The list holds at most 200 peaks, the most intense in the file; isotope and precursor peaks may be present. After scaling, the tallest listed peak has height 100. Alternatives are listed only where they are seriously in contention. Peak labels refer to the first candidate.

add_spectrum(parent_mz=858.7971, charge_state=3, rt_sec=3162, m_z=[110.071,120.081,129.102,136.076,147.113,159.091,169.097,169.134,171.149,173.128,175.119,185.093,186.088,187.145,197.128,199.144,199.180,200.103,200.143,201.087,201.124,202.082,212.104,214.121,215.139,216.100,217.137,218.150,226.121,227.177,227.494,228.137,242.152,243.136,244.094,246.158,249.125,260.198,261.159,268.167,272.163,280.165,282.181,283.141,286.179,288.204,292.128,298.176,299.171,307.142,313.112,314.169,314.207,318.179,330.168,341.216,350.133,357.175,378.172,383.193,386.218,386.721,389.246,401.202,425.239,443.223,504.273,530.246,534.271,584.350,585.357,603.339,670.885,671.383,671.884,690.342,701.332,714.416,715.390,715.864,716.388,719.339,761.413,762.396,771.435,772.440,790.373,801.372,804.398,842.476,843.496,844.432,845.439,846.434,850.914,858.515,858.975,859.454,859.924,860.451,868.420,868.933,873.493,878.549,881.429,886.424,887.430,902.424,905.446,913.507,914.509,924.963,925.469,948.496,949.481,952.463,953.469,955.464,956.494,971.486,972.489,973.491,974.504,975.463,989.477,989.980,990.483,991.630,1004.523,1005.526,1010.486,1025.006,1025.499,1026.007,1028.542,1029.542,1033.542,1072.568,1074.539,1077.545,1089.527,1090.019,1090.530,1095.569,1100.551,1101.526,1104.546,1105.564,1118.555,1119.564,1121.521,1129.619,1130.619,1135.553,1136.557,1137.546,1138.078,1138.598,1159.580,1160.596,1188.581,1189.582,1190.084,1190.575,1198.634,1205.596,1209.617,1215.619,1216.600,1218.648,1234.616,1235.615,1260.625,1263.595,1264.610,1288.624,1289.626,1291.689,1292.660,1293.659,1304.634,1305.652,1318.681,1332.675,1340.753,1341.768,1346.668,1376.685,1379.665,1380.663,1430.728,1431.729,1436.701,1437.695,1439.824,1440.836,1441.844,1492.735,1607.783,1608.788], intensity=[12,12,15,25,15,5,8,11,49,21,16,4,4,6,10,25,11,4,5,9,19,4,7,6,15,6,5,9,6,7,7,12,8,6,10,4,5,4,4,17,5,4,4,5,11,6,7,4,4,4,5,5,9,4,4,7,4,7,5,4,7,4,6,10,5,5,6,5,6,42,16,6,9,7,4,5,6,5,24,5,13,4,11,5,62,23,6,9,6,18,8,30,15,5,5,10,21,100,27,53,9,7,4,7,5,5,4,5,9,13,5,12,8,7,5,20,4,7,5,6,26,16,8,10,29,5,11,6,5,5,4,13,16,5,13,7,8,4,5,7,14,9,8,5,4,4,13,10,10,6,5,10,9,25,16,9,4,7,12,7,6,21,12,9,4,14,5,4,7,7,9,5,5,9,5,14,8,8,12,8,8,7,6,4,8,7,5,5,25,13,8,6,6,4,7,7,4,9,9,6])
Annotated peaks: 120.08: imm F, 136.08: imm Y, 175.12: y1, 280.17: PSL-H2O internal, 282.18: b5-H2O++, 288.20: y2, 298.18: PSL internal, 314.21: SLI internal, 350.13: FSD internal, 584.35: y5, 585.36: y5 M+1, 670.89: b12++, 671.38: b12++ M+1, 671.88: b12++ M+2, 715.39: y6, 716.39: y6 M+1, 844.43: y7, 845.44: y7 M+1, 878.55: b8, 905.45: y15++, 955.46: y8-NH3, 972.49: y8, 973.49: y8 M+1, 991.63: b9, 1135.55: y9, 1136.56: y9 M+1, 1216.60: y10-H2O, 1234.62: y10, 1235.62: y10 M+1, 1340.75: b12, 1341.77: b12 M+1, 1436.70: y12, 1437.70: y12 M+1, 1439.82: b13, 1440.84: b13 M+1, 1441.84: b13 M+2
Proposed peptide: KLKPNPSLIFSDVYQEMPAQLR, probability 0.99
Modifications: none
Precursor error: +0.7 ppm
Share of listed intensity explained: 21%
Backbone bonds with an ion: 12 of 21
Protein match: 2-oxoisovalerate dehydrogenase subunit alpha, mitochondrial (BCKDHA, P11178)
Species: Bos taurus
Order taken from the database: K1-S7, S11-D12, P18-Q20

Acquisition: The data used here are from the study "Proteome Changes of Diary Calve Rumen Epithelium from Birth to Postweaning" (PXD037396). Sampled organism(s): Bos taurus. Sample conditions: strain: Holstein; material: rumen epithelium. Enzyme: trypsin. Which instrument and fragmentation? Q Exactive HF and HCD.